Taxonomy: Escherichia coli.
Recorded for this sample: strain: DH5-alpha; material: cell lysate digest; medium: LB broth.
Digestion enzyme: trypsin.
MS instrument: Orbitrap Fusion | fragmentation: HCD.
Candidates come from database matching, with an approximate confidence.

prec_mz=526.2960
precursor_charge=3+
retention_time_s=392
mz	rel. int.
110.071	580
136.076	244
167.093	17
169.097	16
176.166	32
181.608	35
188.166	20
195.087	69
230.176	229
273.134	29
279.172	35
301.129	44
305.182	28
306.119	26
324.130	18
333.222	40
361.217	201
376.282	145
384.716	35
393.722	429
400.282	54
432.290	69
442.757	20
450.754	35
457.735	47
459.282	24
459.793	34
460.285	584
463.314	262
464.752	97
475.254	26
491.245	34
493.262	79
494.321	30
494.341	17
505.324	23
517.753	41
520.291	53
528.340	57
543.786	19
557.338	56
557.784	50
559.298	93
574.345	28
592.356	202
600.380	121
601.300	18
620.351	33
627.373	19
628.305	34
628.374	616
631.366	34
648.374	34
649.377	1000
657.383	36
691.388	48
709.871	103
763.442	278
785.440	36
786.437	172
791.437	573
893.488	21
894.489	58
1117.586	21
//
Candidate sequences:
1) (+229.16)-MVPAYHGESK(+229.16): 99%
Molecular formula: C65[13C]8H115N15[15N]2O19S | Monoisotopic mass: 1575.8485 Da | Error: +11.2 ppm | Bond coverage: 9 of 9 | From protein: Bifunctional purine biosynthesis protein PurH (purH, Q8X611) | Protein positions: 197-206 | Observed mass: 1575.866 Da | Order not shown by the fragments: none
Peak annotations: 110.071 -> imm. H, 136.076 -> imm. Y, 167.093 -> int. HG-CO, 169.097 -> int. PA, 195.087 -> int. HG, 273.134 -> int. YH-CO, 301.129 -> int. YH, 306.119 -> int. HGE-H2O, 324.130 -> int. HGE, 333.222 -> a1, 361.217 -> b1, 376.282 -> y1, 384.716 -> y5-H2O 2+, 393.722 -> y5 2+, 432.290 -> a2, 460.285 -> b2, 463.314 -> y2, 464.752 -> b6 2+, 475.254 -> y6 2+, 493.262 -> b7 2+, 520.291 -> precursor-H2O 3+, 557.338 -> b3, 557.784 -> b8 2+, 559.298 -> y8 2+, 574.345 -> y3-H2O, 592.356 -> y3, 600.380 -> a4, 601.300 -> b9 2+, 628.374 -> b4, 631.366 -> y4-H2O, 649.377 -> y4, 763.442 -> a5, 786.437 -> y5, 791.437 -> b5, 1117.586 -> y8